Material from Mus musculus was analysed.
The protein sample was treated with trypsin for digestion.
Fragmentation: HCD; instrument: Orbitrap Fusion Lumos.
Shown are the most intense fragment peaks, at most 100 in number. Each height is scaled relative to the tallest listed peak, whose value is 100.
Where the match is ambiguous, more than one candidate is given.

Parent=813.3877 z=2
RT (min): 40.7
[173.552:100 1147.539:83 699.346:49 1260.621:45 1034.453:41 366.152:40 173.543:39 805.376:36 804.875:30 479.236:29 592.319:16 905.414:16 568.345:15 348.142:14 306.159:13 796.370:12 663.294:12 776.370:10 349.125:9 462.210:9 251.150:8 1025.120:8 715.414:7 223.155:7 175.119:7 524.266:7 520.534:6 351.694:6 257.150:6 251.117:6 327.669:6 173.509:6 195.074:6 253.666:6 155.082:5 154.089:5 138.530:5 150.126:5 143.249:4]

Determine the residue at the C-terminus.
That is arginine (R).

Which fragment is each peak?
y1: 175.119
y2: 306.159
y5: 663.294
y6: 776.370
y7: 905.414
y8: 1034.453
y9: 1147.539
y10: 1260.621
y11 2+: 699.346
b3: 366.152
b4: 479.236
b5: 592.319
b3-H2O: 348.142
b3-NH3: 349.125
b4-NH3: 462.210
precursor-NH3 2+: 804.875
int HL-CO: 223.155
int HL: 251.150
precursor-NH3 2+ iso1: 805.376

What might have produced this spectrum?
NNHLIEEINNEMR, probability 99%

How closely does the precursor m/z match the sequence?
Expected m/z 813.3887; deviation -1.2 ppm.